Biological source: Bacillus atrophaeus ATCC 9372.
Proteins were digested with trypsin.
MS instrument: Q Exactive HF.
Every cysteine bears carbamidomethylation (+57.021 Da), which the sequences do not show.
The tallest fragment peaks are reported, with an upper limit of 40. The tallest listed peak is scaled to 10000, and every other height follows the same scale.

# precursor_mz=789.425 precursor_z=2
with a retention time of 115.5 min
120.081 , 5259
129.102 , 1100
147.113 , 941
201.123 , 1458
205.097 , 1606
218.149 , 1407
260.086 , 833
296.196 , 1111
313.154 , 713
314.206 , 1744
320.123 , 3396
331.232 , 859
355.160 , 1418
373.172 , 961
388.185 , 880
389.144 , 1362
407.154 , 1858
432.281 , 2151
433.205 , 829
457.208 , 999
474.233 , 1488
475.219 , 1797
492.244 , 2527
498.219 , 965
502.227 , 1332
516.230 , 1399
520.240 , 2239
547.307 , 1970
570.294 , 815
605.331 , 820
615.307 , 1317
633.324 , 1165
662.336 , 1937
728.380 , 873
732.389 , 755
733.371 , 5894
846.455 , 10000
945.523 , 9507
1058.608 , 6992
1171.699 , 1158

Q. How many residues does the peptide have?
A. Peptide length = 15 residues.

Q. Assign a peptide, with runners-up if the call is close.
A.
- FGDSLLVIADDTLAK	very strong

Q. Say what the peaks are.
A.
y8 846.455
y9 945.523
y10 1058.608
y7 733.371
immonium F 120.081
b3 320.123
a5 492.244
b5 520.240
y4 432.281
y5 547.307
y6 662.336
b4 407.154
y3-17 314.206
b2 205.097
y2-17 201.123
y2 218.149
b4-18 389.144
b5-18 502.227
b6-18 615.307
b6 633.324
y11 1171.699
y1-18 129.102
internal-GDSL 373.172
y1 147.113
y3 331.232
internal-GDS 260.086
a6 605.331
b7 732.389

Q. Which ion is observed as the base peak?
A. At m/z 846.455 the ion is y8, which denotes the last 8 residues (IADDTLAK), charge 1+.